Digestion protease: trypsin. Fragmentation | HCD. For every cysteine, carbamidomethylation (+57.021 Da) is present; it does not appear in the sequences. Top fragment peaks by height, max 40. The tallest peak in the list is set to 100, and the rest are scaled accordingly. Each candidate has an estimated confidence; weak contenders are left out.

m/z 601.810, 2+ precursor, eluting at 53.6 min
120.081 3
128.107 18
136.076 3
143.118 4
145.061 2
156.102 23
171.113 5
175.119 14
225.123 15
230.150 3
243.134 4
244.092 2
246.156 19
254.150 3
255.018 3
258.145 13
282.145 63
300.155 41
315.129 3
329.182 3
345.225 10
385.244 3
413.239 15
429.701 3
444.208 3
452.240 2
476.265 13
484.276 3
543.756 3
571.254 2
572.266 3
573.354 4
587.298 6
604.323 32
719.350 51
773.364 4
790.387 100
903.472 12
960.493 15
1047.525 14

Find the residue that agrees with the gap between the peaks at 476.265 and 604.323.
The match is glutamine (Q): gap 128.058, residue mass 128.059.

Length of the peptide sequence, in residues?
It contains 11 residues.

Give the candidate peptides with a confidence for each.
  [Acetyl]-LSGLADQMVAR (0.90)

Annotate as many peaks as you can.
- a1, 128.11
- internal GL-CO, 143.12
- internal SG, 145.06
- b1, 156.10
- internal GL, 171.11
- y1, 175.12
- b2-H2O, 225.12
- b2, 243.13
- internal DQ, 244.09
- y2, 246.16
- internal SGL, 258.15
- b3-H2O, 282.15
- b3, 300.16
- internal ADQ, 315.13
- internal SGLA, 329.18
- y3, 345.23
- a4, 385.24
- b4, 413.24
- y8²⁺, 452.24
- y4, 476.27
- b5, 484.28
- y5-NH3, 587.30
- y5, 604.32
- y6, 719.35
- y7-NH3, 773.36
- y7, 790.39
- y8, 903.47
- y9, 960.49
- y10, 1047.53

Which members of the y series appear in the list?
y1, y2, y3, y4, y5, y6, y7, y8, y9 and y10.

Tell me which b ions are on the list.
b1, b2, b3, b4 and b5.

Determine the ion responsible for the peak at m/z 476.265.
At m/z 476.265 the ion is y4, which denotes the last 4 residues (MVAR), charge 1+.